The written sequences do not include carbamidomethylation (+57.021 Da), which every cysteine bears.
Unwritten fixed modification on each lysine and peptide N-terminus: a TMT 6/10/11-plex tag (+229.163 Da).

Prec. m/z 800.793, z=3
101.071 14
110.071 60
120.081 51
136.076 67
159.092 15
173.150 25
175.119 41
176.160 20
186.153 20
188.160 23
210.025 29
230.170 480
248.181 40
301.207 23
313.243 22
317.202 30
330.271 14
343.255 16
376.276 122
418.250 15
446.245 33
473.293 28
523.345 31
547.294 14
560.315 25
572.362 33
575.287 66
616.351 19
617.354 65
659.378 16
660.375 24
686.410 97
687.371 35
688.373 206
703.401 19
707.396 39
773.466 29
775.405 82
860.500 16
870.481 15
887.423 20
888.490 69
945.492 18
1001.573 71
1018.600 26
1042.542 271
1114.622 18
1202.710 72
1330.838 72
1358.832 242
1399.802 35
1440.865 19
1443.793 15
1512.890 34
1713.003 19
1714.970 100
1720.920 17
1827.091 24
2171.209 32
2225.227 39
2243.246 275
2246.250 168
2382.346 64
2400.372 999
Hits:
* SEELSLLKPSGDYFK	near certain, 99%
Explained intensity: 69%
Bonds covered: 12 of 14
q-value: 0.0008
Order taken from the database: S10-D12
Explained peaks:
ion	m/z
immonium F	120.081
immonium Y	136.076
whole tag	230.170
b1	317.202
y1	376.276
a2	418.250
b2	446.245
y2	523.345
a3	547.294
b3	575.287
a4	660.375
y3	686.410
b4	688.373
b5	775.405
a6	860.500
b6-H2O	870.481
b6	888.490
y6	945.492
b7	1001.573
y7	1042.542
a8	1330.838
b8	1358.832
y8	1399.802
y9	1512.890
y11	1713.003
b12	1714.970
p	2400.372

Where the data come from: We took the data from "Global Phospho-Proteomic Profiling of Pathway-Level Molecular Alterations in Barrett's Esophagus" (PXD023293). Organism: Homo sapiens. Sample details: material: esophageal biopsy; multiplexed: Barrett's esophagus, paired adjacent normal and non-Barrett's control biopsies. The digesting enzyme was trypsin. MS used: Q Exactive HF-X. The peak lists were processed by MaxQuant, which moves fragments of known charge to their 1+ m/z.